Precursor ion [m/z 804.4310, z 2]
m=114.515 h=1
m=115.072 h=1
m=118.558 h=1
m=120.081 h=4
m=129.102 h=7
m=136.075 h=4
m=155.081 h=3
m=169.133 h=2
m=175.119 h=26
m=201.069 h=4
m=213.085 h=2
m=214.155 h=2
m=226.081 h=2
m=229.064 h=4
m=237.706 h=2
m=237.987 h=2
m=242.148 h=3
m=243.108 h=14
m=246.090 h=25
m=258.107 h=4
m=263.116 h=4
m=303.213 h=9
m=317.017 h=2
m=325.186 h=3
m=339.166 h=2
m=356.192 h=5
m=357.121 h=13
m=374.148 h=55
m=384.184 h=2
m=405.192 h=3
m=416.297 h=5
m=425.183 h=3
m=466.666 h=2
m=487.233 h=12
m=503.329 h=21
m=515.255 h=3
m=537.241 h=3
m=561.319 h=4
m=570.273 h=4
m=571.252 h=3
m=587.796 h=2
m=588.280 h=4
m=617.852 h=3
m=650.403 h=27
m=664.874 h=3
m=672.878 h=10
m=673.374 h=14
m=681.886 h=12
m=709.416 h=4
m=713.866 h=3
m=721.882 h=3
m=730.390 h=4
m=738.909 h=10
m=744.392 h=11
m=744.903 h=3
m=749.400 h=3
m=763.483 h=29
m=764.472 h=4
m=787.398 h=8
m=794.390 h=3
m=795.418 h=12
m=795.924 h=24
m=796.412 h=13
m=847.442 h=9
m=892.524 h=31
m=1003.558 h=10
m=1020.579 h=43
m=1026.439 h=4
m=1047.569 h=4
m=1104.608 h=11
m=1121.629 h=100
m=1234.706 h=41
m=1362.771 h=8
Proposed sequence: MNQLTQELFSLKR (secure)
Modifications: none; Elemental formula: C70H118N20O21S; Calculated monoisotopic mass: 1606.8501 Da; Intensity explained: 81%; Bonds covered: 12 of 12; Taxon: Homo sapiens; Precursor neutral mass: 1606.847 Da; Stretches of unproven order: none
Fragment matches: 120.081: Imm-F, 175.119: y1, 214.155: QL-CO internal, 229.064: b2-NH3, 242.148: QL internal, 243.108: NQ internal, 246.090: b2, 258.107: QE internal, 303.213: y2, 356.192: NQL internal, 357.121: b3-NH3, 374.148: b3, 416.297: y3, 487.233: b4, 503.329: y4, 561.319: y9++, 570.273: b5-H2O, 571.252: b5-NH3, 588.280: b5, 650.403: y5, 672.878: y11-H2O++, 673.374: y11-NH3++, 681.886: y11++, 730.390: y12-NH3++, 738.909: y12++, 763.483: y6, 795.418: prec-H2O++, 795.924: prec-NH3++, 892.524: y7, 1003.558: y8-NH3, 1020.579: y8, 1104.608: y9-NH3, 1121.629: y9, 1234.706: y10, 1362.771: y11

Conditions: The sample material stems from Homo sapiens. Digestion protease: trypsin. These are HCD spectra.